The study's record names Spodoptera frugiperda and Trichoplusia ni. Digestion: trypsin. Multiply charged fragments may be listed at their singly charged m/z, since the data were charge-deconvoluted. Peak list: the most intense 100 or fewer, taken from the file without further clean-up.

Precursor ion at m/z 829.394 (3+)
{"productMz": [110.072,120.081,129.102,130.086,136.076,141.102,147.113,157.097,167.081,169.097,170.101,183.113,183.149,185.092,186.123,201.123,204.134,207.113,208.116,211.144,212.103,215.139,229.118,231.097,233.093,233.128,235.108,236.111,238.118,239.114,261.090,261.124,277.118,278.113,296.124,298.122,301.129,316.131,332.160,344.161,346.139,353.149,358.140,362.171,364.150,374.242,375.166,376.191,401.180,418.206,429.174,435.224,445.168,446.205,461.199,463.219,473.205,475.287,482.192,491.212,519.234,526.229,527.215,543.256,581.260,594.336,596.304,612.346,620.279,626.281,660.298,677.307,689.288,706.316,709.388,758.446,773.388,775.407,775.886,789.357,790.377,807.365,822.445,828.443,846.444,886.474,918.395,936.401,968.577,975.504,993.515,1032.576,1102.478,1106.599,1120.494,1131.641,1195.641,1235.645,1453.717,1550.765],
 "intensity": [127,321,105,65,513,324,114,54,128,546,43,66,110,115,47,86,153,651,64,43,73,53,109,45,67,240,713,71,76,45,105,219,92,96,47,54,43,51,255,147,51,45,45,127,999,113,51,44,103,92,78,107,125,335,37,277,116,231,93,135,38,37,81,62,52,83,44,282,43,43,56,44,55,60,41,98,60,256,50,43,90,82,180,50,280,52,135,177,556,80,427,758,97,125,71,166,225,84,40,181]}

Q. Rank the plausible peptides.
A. PAYNPYTEPSMEIFAYHTGLGK (prob. 99%)

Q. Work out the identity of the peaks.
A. 147.113 (y1); 204.134 (y2); 374.242 (y4); 475.287 (y5); 612.346 (y6); 775.407 (y7); 846.444 (y8); 993.515 (y9); 1106.599 (y10); 1235.645 (y11); 1453.717 (y13); 1550.765 (y14); 775.886 (y14(2+)); 169.097 (b2); 332.160 (b3); 446.205 (b4); 543.256 (b5); 706.316 (b6); 807.365 (b7); 936.401 (b8); 1120.494 (b10); 129.102 (y1-H2O); 130.086 (y1-NH3); 186.123 (y2-H2O); 594.336 (y6-H2O); 975.504 (y9-H2O); 429.174 (b4-NH3); 526.229 (b5-NH3); 689.288 (b6-NH3); 789.357 (b7-H2O); 918.395 (b8-H2O); 1102.478 (b10-H2O); 141.102 (a2); 418.206 (a4); 157.097 (int PS-CO); 167.081 (int PS-H2O); 185.092 (int PS); 207.113 (int AY-CO); 212.103 (int NP); 231.097 (int TE); 233.093 (int ME-CO); 233.128 (int PY-CO); 235.108 (int AY); 239.114 (int HT); 261.090 (int ME); 261.124 (int PY); 278.113 (int YN); 298.122 (int PSM-H2O); 301.129 (int YH); 316.131 (int PSM); 344.161 (int PYT-H2O); 362.171 (int PYT); 375.166 (int YNP); 491.212 (int PYTE); 519.234 (int FAYH); 110.072 (imm H); 120.081 (imm F); 136.076 (imm Y); 170.101 (b2 isotope); 208.116 (int AY-CO isotope); 236.111 (int AY isotope)

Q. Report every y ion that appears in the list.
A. y1, y2, y4, y5, y6, y7, y8, y9, y10, y11, y13 and y14.